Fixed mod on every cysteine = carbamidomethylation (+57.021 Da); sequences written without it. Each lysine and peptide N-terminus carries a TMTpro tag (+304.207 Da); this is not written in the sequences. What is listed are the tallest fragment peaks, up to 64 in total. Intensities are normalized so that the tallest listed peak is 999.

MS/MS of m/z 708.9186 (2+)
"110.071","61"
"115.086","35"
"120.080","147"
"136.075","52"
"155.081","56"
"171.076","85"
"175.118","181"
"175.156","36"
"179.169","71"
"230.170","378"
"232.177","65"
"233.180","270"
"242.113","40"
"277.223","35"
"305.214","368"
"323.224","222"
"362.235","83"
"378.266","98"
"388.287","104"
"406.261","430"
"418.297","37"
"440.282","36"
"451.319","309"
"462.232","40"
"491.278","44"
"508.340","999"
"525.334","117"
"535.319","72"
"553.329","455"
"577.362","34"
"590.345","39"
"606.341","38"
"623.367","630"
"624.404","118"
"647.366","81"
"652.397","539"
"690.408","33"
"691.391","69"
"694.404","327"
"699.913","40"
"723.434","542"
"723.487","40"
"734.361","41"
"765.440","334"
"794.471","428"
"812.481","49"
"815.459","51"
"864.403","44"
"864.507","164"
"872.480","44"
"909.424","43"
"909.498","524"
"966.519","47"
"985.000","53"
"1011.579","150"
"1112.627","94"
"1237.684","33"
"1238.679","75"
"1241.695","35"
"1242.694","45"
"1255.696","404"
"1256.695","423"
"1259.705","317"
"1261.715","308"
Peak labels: 120.080 (immonium F) | 305.214 (cleaved tag) | 378.266 (a1+) | 406.261 (b1+) | 451.319 (y1+) | 508.340 (y2+) | 525.334 (a2+) | 535.319 (b2-H2O+) | 553.329 (b2+) | 606.341 (y3-NH3+) | 623.367 (y3+) | 624.404 (a3+) | 652.397 (b3+) | 694.404 (y4+) | 699.913 (p-H2O++) | 723.434 (b4+) | 765.440 (y5+) | 794.471 (b5+) | 864.507 (y6+) | 909.498 (b6+) | 966.519 (b7+) | 1011.579 (y7+)
Top hit: TFVAADGK - firm
PTMs: only the fixed ones
Calculated monoisotopic mass: 1415.8270 Da
Backbone bonds with an ion: 7 of 7
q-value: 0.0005
From protein: Glia-derived nexin (SERPINE2, P07093)
Protein positions: 206-213
Neutral mass: 1415.823 Da

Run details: The sample was obtained from Homo sapiens. Protein digestion was performed with trypsin. Spectra were acquired by HCD fragmentation; the instrument was Orbitrap Exploris 480.